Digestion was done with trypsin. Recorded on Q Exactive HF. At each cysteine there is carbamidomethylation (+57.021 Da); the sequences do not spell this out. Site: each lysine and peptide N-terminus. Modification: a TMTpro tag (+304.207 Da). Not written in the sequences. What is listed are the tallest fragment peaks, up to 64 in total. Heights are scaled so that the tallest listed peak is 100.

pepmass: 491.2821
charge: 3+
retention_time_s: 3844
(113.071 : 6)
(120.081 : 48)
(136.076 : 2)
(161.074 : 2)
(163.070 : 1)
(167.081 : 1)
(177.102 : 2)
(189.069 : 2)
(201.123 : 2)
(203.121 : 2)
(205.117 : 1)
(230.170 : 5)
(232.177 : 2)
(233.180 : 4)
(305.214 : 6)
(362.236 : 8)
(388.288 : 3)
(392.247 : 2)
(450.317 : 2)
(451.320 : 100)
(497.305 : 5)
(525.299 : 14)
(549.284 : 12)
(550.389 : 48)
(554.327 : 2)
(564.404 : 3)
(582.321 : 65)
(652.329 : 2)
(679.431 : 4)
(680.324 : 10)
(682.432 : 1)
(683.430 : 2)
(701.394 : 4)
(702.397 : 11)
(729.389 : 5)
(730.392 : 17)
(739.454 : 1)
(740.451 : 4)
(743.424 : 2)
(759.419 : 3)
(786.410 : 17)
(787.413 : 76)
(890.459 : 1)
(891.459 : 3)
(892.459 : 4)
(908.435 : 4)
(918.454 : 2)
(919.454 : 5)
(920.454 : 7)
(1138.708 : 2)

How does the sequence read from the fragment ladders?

The precursor ion (m/z 491.2821, charge 3+) has a neutral mass of 1470.824 Da.

y series, read from the C-terminus, beginning at water plus a proton (19.018):
y1 451.320: +432.302 = K(+304.21)
y2 564.404: +113.084 = L/I
y3 679.431: +115.027 = D
From the last y ion up to MH+: 792.40 = an unresolved gap

From a start of one proton (1.007), the b ions read from the N-terminal end:
b2 549.284: +548.277 = a mass that would fit D + E, or M(+15.99) + P, after taking off the terminal +304.21
b3 680.324: +131.040 = M
b5 908.435: +228.111 = a mass that would fit D + L/I, or E + V, or M + P
Whole peptide (MH+, less water) minus the last b ion: 545.39 = a mass that would fit K(+304.21) + L/I

Across the two ladders, b 680.324 to the complement of y 679.431: 113.08 = L/I

These steps get as far as (548.277 Da)MLDLK, leaving the gaps open. L is written for L/I.

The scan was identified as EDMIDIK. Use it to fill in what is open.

- (+304.21)-ED: calculated 548.277, observed 548.277
Total: 1470.825 Da calculated, 1470.824 Da from the precursor.

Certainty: probable, 95%
Annotated peaks:
mz,ion
451.320,y1 +K
564.404,y2 +I
679.431,y3 +D
549.284,b2 +ED
680.324,b3 +M
908.435,b5 +ID
652.329,a3
305.214,intact tag